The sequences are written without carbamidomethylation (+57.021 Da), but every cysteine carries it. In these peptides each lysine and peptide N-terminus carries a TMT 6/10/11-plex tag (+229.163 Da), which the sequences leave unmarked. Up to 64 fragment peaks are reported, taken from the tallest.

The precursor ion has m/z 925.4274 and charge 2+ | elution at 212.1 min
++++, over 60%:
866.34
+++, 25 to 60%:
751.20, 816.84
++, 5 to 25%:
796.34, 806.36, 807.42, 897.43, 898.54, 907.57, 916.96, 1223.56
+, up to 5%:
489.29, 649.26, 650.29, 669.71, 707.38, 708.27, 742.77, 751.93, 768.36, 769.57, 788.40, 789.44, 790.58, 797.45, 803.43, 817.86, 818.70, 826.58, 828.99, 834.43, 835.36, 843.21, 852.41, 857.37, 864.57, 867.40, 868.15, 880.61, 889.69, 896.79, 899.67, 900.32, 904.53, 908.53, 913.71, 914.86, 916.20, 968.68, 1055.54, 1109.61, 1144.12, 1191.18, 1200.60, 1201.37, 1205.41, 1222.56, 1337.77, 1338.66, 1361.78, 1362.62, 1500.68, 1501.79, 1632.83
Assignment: TSACFEPSLDYMVT
Conf.: 90%
PTMs: only the fixed ones; Monoisotopic mass: 1848.8477 Da; Mass error: -4.0 ppm; Explained intensity: 8%; Cleavages seen: 2 of 13; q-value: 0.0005; Observed mass: 1848.840 Da
Peak identities:
- 796.34: b5
- 897.43: a6
- 1501.79: y13-18
- 797.45: b5 13C
- 489.29: b3

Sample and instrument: Sample from Rattus norvegicus. Recorded for this sample: strain: Han Wistar (RjHan:WI); time: 12 weeks on diet; diet: CDAA and CSAA animals mixed in one TMT plex. Digestion enzyme: trypsin. Note that the data were acquired on Orbitrap Fusion Lumos with CID fragmentation. Fragment masses are of low resolution, good to about 0.5 m/z.